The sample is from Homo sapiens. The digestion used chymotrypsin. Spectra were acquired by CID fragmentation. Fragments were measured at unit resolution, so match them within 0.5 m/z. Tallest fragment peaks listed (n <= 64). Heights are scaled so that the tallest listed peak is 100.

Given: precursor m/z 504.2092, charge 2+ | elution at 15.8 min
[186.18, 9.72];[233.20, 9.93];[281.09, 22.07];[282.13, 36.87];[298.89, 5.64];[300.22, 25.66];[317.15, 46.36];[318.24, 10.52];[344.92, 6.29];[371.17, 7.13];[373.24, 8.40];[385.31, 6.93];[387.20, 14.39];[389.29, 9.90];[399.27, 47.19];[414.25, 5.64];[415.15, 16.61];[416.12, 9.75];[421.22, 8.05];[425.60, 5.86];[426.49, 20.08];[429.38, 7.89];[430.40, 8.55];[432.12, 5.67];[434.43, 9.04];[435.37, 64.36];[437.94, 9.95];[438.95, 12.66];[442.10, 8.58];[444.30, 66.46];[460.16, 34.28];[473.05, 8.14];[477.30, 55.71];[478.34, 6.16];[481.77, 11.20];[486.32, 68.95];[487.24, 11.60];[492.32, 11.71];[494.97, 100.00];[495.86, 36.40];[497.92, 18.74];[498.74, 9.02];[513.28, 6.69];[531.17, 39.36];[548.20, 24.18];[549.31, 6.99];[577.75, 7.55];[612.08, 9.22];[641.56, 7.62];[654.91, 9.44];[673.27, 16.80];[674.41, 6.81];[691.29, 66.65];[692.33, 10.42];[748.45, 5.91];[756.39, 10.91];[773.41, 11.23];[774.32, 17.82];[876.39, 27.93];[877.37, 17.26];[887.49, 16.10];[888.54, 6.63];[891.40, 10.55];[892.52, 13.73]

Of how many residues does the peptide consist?
Its length is 9 residues.

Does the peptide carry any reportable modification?
Yep: carbamidomethylation on C6.

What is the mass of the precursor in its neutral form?
Applying (m/z − 1.00728) × 2 yields 1006.404 Da.

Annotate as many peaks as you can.
317.15,y3 +GQL
477.30,y4 +C[+57.0215]
548.20,y5 +A
460.16,b4
531.17,b5 +A
691.29,b6 +C[+57.0215]
748.45,b7 +G
876.39,b8 +Q
774.32,y7-NH3
442.10,b4-H2O
513.28,b5-H2O
673.27,b6-H2O
432.12,a4
494.97,precursor-H2O++
478.34,y4 isotope
549.31,y5 isotope
674.41,b6-H2O isotope
692.33,b6 isotope
877.37,b8 isotope

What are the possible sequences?
ESNEAC[+57.0215]GQL [confident, 99%]

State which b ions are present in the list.
b4, b5, b6, b7 and b8.

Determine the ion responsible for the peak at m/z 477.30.
mz=477.30; ion=y4; description=the last 4 residues (CGQL), charge 1+